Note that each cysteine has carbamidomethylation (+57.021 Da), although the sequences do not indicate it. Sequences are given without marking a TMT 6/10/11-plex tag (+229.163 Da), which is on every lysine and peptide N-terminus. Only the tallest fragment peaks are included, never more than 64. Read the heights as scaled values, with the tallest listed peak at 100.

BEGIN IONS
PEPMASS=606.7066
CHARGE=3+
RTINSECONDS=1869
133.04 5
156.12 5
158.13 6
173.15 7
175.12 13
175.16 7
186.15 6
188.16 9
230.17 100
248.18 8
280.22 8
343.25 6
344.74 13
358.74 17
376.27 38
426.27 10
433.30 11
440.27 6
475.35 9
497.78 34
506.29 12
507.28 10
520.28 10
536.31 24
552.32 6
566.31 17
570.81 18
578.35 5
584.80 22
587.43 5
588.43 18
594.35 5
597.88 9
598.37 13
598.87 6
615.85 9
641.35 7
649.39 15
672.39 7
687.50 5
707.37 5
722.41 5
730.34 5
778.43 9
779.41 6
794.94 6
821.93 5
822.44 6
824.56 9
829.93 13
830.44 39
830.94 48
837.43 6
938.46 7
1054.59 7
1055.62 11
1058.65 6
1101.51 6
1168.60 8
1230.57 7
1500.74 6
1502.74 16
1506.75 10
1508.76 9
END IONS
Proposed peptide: EYKDHVLVK
Probability: 99%
Modified residues: only the fixed ones
Calculated monoisotopic mass: 1817.1020 Da
Error: -2.2 ppm
Intensity explained: 32%
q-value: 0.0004
Neutral mass: 1817.098 Da
Assignments: [(376.27, "y1"), (475.35, "y2"), (588.43, "y3"), (687.50, "y4"), (824.56, "y5"), (440.27, "b3++"), (497.78, "b4++"), (566.31, "b5++"), (615.85, "b6++"), (672.39, "b7++"), (230.17, "tag ion")]

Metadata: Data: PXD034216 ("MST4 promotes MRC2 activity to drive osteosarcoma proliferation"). Taxonomy: Homo sapiens. Proteins were cut into peptides with trypsin. Which instrument and fragmentation? Orbitrap Fusion and HCD.